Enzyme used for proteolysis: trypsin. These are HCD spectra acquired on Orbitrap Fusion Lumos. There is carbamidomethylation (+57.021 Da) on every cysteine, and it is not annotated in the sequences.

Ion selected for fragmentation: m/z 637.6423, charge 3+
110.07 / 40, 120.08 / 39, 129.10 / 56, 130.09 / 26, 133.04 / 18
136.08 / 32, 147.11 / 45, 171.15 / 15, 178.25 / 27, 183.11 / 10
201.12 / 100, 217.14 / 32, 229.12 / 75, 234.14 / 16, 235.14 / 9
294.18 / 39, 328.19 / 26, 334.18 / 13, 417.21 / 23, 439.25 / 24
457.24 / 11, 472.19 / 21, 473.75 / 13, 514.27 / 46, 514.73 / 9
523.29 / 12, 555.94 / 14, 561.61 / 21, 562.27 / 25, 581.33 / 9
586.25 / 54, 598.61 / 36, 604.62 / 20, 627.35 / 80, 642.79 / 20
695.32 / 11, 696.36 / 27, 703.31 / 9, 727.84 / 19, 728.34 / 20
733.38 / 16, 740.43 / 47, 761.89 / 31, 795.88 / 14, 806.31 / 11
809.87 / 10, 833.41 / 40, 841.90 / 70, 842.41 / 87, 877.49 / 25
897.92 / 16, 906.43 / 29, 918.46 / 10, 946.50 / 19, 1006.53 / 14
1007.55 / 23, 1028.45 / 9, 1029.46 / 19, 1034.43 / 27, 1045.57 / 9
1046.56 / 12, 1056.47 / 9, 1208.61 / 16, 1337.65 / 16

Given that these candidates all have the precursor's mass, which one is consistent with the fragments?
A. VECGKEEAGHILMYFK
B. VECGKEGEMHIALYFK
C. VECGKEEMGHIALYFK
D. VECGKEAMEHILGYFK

Answer: D
Count of matched b and y ions: 12 for A, 12 for B, 12 for C and 21 for D.

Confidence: 99%
Fragment annotation: immonium H 110.07, immonium F 120.08, y1-H2O 129.10, y1-NH3 130.09, immonium C(cam) 133.04, immonium Y 136.08, y1 147.11, a2 201.12, b2 229.12, y2 294.18, int(LGY) 334.18, y7++ 439.25, y3 457.24, y4 514.27, y14+++ 561.61, b10++ 586.25, y15+++ 604.62, y5 627.35, b11++ 642.79, b6 703.31, b13++ 727.84, b13++ isotope 728.34, y12++ 733.38, y6 740.43, y13++ 761.89, y14++ 841.90, y14++ isotope 842.41, y7 877.49, y15++ 906.43, y8 1006.53, b9 1034.43, y10 1208.61, y11 1337.65